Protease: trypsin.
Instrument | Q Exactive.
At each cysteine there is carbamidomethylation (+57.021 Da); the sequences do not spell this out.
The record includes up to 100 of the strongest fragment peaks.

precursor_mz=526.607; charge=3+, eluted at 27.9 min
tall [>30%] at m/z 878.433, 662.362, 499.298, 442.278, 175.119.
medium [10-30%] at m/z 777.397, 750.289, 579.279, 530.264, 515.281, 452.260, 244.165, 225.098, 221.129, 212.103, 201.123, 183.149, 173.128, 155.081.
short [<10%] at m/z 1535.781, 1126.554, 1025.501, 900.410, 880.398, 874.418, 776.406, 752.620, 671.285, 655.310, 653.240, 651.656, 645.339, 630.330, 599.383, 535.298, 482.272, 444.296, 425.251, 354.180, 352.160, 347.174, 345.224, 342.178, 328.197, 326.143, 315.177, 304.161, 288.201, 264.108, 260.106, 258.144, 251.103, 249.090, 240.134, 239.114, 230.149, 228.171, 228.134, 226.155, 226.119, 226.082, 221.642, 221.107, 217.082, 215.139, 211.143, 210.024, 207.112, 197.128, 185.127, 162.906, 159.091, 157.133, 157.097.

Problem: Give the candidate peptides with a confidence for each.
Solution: KVSHTFTDYGPGLR
Certainty: 99%

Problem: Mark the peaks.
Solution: 175.12 = y1, 288.20 = y2, 345.22 = y3, 442.28 = y4, 221.64 = y4 2+, 499.30 = y5, 662.36 = y6, 777.40 = y7, 878.43 = y8, 1025.50 = y9, 1126.55 = y10, 228.17 = b2, 452.26 = b4, 328.20 = y3-NH3, 425.25 = y4-NH3, 482.27 = y5-NH3, 645.34 = y6-NH3, 211.14 = b2-NH3, 535.30 = b5-H2O, 342.18 = b6-NH3 2+, 155.08 = GP internal, 212.10 = GPG internal, 217.08 = TD internal, 225.10 = SH internal, 239.11 = HT internal, 326.14 = SHT internal

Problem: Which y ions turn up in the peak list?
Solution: y1, y2, y3, y4, y5, y6, y7, y8, y9 and y10.

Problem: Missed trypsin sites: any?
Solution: Yes, 1; the enzyme did not cut after K1.

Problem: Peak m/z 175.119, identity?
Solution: The annotation at m/z 175.119 is y1, which stands for the last residue (R), charge 1+.